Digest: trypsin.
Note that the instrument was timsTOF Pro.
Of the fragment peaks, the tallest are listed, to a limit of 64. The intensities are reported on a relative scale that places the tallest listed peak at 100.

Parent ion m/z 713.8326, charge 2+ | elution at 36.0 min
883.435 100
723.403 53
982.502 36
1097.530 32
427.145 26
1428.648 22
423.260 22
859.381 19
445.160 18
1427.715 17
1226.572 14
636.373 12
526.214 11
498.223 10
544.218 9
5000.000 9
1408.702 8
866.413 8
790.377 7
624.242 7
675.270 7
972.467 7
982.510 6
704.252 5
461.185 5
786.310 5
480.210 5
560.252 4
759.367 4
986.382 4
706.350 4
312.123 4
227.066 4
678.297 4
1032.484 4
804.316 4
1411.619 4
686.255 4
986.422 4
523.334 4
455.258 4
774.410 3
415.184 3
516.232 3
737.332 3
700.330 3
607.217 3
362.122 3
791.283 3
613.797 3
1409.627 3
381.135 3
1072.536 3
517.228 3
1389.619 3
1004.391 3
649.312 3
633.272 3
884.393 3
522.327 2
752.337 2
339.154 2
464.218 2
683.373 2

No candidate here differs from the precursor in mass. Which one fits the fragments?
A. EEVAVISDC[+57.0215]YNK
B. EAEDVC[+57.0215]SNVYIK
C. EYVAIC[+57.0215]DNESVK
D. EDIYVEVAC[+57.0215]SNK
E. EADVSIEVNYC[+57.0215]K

Selected: B, EAEDVC[+57.0215]SNVYIK. The number of matched b and y ions is 2 for A, 15 for B, 1 for C, 1 for D and 4 for E.

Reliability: secure, 99%
Peak assignments:
423.260  y3
522.327  y4
636.373  y5
723.403  y6
883.435  y7
982.502  y8
1097.530  y9
1226.572  y10
613.797  y10^2
649.312  y11^2
445.160  b4
544.218  b5
704.252  b6
791.283  b7
1004.391  b9
866.413  y7-17
312.123  b3-18
427.145  b4-18
526.214  b5-18
686.255  b6-18
986.382  b9-18
516.232  a5
415.184  int(AEDV)
461.185  int(VC[+57.0215]SN)